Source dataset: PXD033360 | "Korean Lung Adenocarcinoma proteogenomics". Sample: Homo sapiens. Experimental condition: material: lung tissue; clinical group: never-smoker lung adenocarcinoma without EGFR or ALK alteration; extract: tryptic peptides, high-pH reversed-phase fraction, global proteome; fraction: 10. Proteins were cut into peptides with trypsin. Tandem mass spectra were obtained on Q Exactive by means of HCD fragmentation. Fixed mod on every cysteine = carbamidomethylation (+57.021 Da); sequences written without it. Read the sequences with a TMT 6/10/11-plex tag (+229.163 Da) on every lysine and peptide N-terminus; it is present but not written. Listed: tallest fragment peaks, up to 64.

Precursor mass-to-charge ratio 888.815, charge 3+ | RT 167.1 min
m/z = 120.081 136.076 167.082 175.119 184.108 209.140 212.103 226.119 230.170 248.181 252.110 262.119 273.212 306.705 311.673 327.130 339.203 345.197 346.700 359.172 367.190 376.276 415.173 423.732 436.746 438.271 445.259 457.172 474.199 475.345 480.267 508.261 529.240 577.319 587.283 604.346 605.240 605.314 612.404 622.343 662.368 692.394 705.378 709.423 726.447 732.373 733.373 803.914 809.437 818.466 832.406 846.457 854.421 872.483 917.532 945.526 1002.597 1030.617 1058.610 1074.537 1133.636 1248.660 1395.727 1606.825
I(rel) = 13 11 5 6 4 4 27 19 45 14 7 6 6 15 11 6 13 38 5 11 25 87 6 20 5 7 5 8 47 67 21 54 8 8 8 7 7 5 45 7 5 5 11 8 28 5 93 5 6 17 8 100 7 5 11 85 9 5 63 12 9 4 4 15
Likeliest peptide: DYPQLVLPNFDMLYNHVK
How sure: near certain
Modified residues: only the fixed ones
Monoisotopic mass: 2663.4187 Da
Bond coverage: 16 of 17
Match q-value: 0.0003
From protein: Exportin-5 (XPO5, Q9HAV4)
Precursor neutral mass: 2663.423 Da
Order not shown by the fragments: P8-N9
Explained peaks: 120.081 = immonium F | 136.076 = immonium Y | 184.108 = int PN-CO | 212.103 = int PN | 226.119 = int PQ | 230.170 = tag ion | 252.110 = int NH | 262.119 = int NF | 306.705 = y3++ | 339.203 = int PQL | 345.197 = b1 | 359.172 = int PNF | 376.276 = y1 | 415.173 = int YNH | 436.746 = y5-NH3++ | 438.271 = int PQLV | 445.259 = y5++ | 474.199 = int PNFD | 475.345 = y2 | 480.267 = a2 | 508.261 = b2 | 577.319 = a3 | 605.240 = int PNFDM | 605.314 = b3 | 612.404 = y3 | 705.378 = a4 | 709.423 = y4-NH3 | 726.447 = y4 | 733.373 = b4 | 803.914 = y11++ | 818.466 = a5 | 846.457 = b5 | 872.483 = y5-NH3 | 917.532 = a6 | 945.526 = b6 | 1002.597 = y6 | 1030.617 = a7 | 1058.610 = b7 | 1133.636 = y7 | 1248.660 = y8 | 1395.727 = y9 | 1606.825 = y11